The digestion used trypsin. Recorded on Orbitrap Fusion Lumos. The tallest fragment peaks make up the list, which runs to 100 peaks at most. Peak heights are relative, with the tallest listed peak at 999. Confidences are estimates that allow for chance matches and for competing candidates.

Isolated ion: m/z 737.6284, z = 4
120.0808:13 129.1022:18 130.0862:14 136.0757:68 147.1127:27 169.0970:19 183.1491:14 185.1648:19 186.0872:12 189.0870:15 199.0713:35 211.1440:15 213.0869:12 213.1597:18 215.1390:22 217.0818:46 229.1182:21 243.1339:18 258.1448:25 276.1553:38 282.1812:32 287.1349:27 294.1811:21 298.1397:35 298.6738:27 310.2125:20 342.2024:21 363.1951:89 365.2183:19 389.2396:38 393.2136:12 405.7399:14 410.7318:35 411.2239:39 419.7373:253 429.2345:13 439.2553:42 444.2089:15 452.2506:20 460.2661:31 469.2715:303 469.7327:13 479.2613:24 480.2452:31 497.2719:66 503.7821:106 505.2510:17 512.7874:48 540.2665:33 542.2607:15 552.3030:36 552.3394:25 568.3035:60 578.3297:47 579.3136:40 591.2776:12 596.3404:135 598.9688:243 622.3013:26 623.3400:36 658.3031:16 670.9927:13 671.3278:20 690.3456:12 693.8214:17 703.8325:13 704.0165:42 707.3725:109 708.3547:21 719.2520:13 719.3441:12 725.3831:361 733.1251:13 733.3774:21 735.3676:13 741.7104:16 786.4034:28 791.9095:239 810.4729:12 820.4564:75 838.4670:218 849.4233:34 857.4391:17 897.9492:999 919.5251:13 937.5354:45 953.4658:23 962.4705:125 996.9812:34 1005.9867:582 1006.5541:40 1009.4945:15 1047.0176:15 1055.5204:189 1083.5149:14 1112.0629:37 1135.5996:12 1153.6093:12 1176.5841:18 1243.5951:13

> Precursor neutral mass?
A neutral mass of 2946.484 Da follows from (m/z − 1.00728) × 4.

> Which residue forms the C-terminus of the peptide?
Lysine, written K.

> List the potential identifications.
QGTPLVEIVSEPDIRTPEEAYAYLEK 0.99

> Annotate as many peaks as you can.
ion	m/z
y1-H2O	129.1022
y1-NH3	130.0862
immonium Y	136.0757
y1	147.1127
int PL-CO	183.1491
int LV-CO	185.1648
b2	186.0872
int SE-CO	189.0870
int SE-H2O	199.0713
int PL	211.1440
int PD	213.0869
int LV	213.1597
int EI-CO	215.1390
int SE	217.0818
int VE	229.1182
int EI	243.1339
y2-H2O	258.1448
y2	276.1553
b3	287.1349
int PLV	310.2125
int LVE	342.2024
y3	389.2396
int EIVS	429.2345
int PLVE	439.2553
b5-H2O	479.2613
b5-NH3	480.2452
b5	497.2719
y4	552.3030
int PLVEI	552.3394
b6-H2O	578.3297
b6-NH3	579.3136
b6	596.3404
y15+++	598.9688
y5	623.3400
y17+++	670.9927
y17+++ iso1	671.3278
y18+++	704.0165
b7-H2O	707.3725
b7-NH3	708.3547
b7	725.3831
prec-H2O++++	733.1251
prec-NH3++++	733.3774
y12++	735.3676
y19+++	741.7104
y6	786.4034
y13++	791.9095
a8	810.4729
b8-H2O	820.4564
b8	838.4670
y14++	849.4233
y7	857.4391
y15++	897.9492
b9-H2O	919.5251
b9	937.5354
y16-H2O++	953.4658
y16++	962.4705
y17-H2O++	996.9812
y17++	1005.9867
b10-H2O	1006.5541
y18++	1055.5204
y19++	1112.0629
b11-H2O	1135.5996
b11	1153.6093
y20++	1176.5841

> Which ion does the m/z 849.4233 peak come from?
The ion at m/z 849.4233 is y14++, corresponding to the last 14 residues (DIRTPEEAYAYLEK), charge 2+.

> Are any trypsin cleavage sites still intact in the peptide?
1 found, after R15.

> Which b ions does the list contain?
b2, b3, b5, b6, b7, b8, b9 and b11.

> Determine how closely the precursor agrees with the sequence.
The deviation from the calculated m/z of 737.6288 is -0.6 ppm.